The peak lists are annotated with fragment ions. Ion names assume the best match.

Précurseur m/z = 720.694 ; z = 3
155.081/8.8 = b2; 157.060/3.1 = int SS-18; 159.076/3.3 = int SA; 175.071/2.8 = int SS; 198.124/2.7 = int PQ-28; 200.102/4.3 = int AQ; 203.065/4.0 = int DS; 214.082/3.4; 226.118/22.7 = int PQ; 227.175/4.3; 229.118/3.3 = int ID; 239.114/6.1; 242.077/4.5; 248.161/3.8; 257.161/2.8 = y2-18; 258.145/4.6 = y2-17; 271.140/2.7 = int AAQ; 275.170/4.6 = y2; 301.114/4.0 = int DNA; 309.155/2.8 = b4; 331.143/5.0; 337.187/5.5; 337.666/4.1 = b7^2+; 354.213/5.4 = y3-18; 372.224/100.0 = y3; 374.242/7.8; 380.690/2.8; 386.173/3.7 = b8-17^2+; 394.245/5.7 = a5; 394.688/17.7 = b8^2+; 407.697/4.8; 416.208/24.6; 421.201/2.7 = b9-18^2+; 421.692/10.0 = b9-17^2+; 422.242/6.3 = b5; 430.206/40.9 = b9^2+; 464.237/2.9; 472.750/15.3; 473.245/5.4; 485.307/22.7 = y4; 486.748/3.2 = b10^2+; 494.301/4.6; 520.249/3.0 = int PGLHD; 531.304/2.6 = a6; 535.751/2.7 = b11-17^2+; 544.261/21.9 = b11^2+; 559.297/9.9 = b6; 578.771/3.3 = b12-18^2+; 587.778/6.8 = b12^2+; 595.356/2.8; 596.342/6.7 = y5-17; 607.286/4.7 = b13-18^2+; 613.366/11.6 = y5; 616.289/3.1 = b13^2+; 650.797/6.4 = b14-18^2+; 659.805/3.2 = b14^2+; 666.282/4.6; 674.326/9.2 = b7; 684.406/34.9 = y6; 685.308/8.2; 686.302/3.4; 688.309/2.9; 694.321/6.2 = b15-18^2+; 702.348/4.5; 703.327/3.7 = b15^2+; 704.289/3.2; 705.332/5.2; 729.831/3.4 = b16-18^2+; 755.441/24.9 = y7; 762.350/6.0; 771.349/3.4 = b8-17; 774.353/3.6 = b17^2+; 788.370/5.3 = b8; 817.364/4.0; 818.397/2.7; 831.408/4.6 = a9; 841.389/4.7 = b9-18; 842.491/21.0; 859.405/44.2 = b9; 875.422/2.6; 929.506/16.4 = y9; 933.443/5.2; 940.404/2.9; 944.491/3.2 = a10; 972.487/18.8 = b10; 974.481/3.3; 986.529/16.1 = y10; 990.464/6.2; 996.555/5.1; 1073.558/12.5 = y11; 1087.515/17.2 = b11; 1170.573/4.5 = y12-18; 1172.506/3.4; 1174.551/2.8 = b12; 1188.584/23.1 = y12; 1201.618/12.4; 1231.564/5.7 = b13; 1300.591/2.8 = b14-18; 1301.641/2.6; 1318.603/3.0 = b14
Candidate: PGPGLHDNAIDSGSSAAQLPQK, probability 0.99
PTMs: none
Cleavages seen: 18 of 21
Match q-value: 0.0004
Protein's organism: Mus musculus
Observed mass: 2159.060 Da
Residues whose order the peaks leave open: P1-G2, P3-G4, Q21-K22

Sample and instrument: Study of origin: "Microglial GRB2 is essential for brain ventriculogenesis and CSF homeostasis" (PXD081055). The biological source of the sample is Mus musculus. Recorded for this sample: material: whole brain; genotype: microglia-specific Grb2 knockout (Cx3cr1-Cre Grb2 fl/fl); health: hydrocephalus. Digestion: trypsin. Fragment spectra were generated by HCD and measured on Q Exactive Plus.